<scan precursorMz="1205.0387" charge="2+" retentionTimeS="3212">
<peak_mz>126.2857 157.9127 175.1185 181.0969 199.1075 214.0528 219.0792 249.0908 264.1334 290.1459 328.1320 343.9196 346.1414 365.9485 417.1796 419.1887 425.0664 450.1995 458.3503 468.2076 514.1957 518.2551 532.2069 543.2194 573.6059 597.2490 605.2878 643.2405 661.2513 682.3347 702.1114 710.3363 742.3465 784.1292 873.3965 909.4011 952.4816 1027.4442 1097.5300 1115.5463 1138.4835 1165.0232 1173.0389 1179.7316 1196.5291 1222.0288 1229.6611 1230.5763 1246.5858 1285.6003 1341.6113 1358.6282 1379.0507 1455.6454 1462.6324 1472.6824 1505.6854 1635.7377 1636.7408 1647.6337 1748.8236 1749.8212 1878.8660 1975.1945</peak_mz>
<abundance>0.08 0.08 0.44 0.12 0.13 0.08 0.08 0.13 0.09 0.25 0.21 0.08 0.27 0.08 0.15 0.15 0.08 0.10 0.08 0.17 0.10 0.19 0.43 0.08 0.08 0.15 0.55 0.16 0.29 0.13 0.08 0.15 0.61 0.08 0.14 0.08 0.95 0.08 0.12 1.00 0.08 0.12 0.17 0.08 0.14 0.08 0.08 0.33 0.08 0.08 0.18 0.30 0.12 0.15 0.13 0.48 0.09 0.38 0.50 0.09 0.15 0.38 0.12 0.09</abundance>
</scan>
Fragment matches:
- y1 +R, 175.1185
- y2 +D, 290.1459
- y3 +E, 419.1887
- y4 +V, 518.2551
- y5 +S, 605.2878
- y6 +H, 742.3465
- y8 +PI, 952.4816
- y9 +Y, 1115.5463
- y10 +D, 1230.5763
- y11 +Q, 1358.6282
- y12 +N, 1472.6824
- y13 +Y, 1635.7377
- y14 +L, 1748.8236
- b2 +PT, 199.1075
- b3 +M(ox), 346.1414
- b4 +A, 417.1796
- b5 +D, 532.2069
- b6 +E, 661.2513
- y9-H2O, 1097.5300
- y11-NH3, 1341.6113
- y12-NH3, 1455.6454
- b2-H2O, 181.0969
- b3-H2O, 328.1320
- b5-CH4SO, 468.2076
- b5-H2O, 514.1957
- b6-CH4SO, 597.2490
- b6-H2O, 643.2405
- b7-CH4SO, 710.3363
- b8-CH4SO, 873.3965
- prec-CH4SO^2, 1173.0389
- prec-NH3^2, 1196.5291
- internal-M(ox)A, 219.0792
- internal-TM(ox), 249.0908
- y13 M+1, 1636.7408
Proposed peptide: PTM(ox)ADELYNQDYPIHSVEDR (near certain)
PTMs: oxidation on M3
Formula: C103H153N27O38S
Mass error: +1.6 ppm
Bond coverage: 17 of 19
Organism: Homo sapiens
Precursor neutral mass: 2408.063 Da
Order taken from the database: P1-T2, P13-I14

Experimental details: Material from Homo sapiens was analysed. Recorded for this sample: clinical group: histologically normal; time: adult; material: pancreas; extract: basic reversed-phase peptide fractionation; method: basic reversed-phase fractionation, LTQ Orbitrap Elite; fraction: 03. Digestion protease: trypsin. How were the ions fragmented? By HCD.